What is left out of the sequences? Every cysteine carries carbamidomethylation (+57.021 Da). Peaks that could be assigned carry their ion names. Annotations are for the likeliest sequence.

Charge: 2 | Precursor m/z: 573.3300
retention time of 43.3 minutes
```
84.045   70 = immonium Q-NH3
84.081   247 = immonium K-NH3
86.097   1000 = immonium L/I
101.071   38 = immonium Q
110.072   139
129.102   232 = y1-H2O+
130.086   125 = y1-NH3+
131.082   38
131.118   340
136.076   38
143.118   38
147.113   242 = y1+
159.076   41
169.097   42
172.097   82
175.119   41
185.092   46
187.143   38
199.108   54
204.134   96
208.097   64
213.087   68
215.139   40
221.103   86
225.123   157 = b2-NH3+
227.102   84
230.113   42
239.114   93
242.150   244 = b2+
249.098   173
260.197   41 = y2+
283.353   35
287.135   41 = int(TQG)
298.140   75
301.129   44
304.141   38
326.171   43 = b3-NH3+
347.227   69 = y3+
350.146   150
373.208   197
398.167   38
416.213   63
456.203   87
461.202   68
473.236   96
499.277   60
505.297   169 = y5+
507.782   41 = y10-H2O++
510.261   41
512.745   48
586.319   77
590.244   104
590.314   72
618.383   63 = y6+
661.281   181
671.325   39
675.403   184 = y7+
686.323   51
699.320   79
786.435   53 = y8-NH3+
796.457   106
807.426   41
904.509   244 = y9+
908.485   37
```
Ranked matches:
  LQTQGLGTSLK | 0.99
Molecular formula: C49H88N14O17
Monoisotopic mass: 1144.6452 Da
Precursor mass error: +0.2 ppm
Share of listed intensity explained: 49%
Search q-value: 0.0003
Precursor neutral mass: 1144.645 Da

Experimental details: The sample under study is from Dicentrarchus labrax. Liver protein extracted in urea/thiourea/CHAPS, 2-D cleanup, SP3 preparation, Trypsin/LysC digestion; nanoLC on 50 cm C18 EASY-Spray column coupled to Q Exactive, positive DDA top-10 HCD; TOP3 precursor-intensity label-free quantification. Sample conditions: material: liver; time: 85 days of feeding. The proteins underwent trypsin digestion. The measurements were made on Q Exactive.